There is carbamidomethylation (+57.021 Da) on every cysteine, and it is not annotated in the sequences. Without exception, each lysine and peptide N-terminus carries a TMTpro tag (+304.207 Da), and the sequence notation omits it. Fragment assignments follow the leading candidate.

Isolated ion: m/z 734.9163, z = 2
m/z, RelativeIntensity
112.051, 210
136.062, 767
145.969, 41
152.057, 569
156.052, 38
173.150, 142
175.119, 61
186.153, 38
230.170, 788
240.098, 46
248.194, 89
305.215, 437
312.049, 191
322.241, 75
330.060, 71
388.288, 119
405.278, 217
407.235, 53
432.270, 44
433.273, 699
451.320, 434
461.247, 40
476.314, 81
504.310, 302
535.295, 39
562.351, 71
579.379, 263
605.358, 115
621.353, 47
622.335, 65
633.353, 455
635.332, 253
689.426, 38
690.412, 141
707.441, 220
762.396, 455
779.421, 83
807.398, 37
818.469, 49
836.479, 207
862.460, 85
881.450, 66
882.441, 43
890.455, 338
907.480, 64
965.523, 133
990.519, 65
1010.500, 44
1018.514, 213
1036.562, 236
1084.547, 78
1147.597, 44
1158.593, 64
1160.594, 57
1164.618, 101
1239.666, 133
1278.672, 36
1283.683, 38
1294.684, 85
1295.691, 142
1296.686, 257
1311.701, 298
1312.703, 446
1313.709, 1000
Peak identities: 451.32 (y1) | 579.38 (y2) | 707.44 (y3) | 836.48 (y4) | 965.52 (y5) | 1036.56 (y6) | 433.27 (b1) | 504.31 (b2) | 633.35 (b3) | 762.40 (b4) | 890.46 (b5) | 1018.51 (b6) | 562.35 (y2-NH3) | 689.43 (y3-H2O) | 690.41 (y3-NH3) | 818.47 (y4-H2O) | 405.28 (a1) | 476.31 (a2) | 605.36 (a3) | 862.46 (a5) | 990.52 (a6) | 305.22 (cleaved tag)
Putative peptide: QAEEQQK, 99%
Matched intensity: 43%
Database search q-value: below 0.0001
Precursor neutral mass: 1467.818 Da

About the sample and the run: Sample from Homo sapiens. Digestion was done with trypsin. Measured on Orbitrap Exploris 480 (HCD).